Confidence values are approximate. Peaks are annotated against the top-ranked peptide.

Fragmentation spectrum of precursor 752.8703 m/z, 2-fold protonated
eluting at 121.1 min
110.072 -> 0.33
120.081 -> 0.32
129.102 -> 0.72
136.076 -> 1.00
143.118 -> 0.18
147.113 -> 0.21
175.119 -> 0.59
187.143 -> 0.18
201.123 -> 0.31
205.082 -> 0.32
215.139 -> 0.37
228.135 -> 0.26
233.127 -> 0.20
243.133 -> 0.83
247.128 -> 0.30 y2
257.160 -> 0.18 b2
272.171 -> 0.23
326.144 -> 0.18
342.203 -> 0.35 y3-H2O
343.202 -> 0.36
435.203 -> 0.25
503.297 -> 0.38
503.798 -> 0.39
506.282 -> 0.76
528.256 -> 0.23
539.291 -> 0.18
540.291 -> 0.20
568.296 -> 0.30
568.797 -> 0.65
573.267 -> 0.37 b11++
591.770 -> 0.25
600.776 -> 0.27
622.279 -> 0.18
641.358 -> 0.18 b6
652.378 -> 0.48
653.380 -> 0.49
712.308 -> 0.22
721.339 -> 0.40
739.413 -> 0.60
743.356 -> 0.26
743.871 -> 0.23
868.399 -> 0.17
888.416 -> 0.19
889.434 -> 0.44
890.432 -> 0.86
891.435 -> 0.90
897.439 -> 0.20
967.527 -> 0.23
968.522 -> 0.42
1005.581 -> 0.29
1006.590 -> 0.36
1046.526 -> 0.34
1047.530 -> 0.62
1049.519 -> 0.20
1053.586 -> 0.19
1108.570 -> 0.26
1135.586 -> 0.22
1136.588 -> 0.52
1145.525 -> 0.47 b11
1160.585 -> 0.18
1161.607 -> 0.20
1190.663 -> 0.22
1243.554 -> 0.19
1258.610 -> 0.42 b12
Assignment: [Carbamidomethyl]-AKIEAAGGTC[Carbamidomethyl]EIID
Match confidence: very low
Measured neutral mass: 1503.726 Da

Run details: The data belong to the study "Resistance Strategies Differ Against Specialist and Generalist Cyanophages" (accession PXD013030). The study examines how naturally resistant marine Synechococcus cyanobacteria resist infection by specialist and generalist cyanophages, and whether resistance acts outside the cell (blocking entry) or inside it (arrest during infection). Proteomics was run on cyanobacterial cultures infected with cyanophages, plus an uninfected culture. The sample: organism: Synechococcus; treatment: cyanophage infection. The protein sample was treated with trypsin for digestion. MS/MS on Q Exactive, fragmentation by HCD.